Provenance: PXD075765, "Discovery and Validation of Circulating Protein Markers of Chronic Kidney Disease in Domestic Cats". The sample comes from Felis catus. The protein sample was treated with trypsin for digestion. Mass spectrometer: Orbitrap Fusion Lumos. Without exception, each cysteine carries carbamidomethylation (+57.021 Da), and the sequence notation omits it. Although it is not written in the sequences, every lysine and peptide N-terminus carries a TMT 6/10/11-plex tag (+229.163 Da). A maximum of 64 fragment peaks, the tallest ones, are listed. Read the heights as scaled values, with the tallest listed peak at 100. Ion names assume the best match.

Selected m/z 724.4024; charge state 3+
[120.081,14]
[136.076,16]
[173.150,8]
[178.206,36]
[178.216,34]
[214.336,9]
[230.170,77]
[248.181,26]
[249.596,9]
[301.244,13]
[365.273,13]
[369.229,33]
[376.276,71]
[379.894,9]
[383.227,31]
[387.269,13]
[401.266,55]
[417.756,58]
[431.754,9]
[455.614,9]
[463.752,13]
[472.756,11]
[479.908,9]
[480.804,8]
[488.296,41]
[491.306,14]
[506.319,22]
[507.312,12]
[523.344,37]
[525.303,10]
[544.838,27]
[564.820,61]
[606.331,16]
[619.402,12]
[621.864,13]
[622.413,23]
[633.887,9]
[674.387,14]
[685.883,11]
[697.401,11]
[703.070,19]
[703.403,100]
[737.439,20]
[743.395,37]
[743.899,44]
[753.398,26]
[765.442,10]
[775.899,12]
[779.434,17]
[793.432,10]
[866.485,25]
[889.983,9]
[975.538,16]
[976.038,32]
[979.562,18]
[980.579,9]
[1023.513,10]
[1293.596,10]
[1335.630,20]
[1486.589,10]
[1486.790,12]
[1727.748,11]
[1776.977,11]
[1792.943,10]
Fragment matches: 376.276 y1 +K | 523.344 y2 +F | 622.413 y3 +V | 737.439 y4 +D | 866.485 y5 +E | 979.562 y6 +L | 401.266 b3(2+) +VKD | 506.319 y2-NH3 | 301.244 a1 | 703.070 prec-CH4SO(3+) | 120.081 immonium F | 230.170 intact tag
Call: VKDM[+15.9949]EDLEDVFK [very high, 99%]
Molecular formula: C88[13C]12H162N17[15N]3O30S
Calculated mass: 2170.1800 Da
Error: +2.5 ppm
Matched intensity: 28%
Bond coverage: 7 of 11
Protein match: Complement factor B (CFB, A0ABI7YSR0)
Residues: 455-466
Protein's organism: Felis catus
Neutral mass: 2170.185 Da
Stretches of unproven order: V1-D3, M4-D6